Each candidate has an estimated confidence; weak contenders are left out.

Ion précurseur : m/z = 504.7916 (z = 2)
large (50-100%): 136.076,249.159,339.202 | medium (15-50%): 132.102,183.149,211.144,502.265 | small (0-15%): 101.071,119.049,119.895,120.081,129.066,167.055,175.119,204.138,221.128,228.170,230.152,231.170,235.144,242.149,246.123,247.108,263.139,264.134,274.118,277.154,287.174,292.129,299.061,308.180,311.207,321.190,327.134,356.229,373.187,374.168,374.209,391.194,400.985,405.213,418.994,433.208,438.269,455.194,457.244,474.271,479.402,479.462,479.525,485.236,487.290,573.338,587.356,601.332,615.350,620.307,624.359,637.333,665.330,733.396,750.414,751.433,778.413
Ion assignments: Y immonium = 136.08, PIQ internal = 339.20, a2 = 249.16, PIQY internal = 502.27, y1 = 132.10, Q immonium = 101.07, b2 = 277.15, QYV internal = 391.19, y2 = 231.17, PIQYV internal = 601.33, b5 = 615.35, b3 = 374.21, IQY internal = 405.21, b6 = 778.41, a5 = 587.36, b4 = 487.29, a6 = 750.41
Candidates, best first:
* YIPIQYVL | medium
Neutral mass: 1007.569 Da

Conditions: The sample was obtained from Homo sapiens. For digestion, trypsin was used. Mass spectrometer: Q Exactive. Fragmentation method: HCD.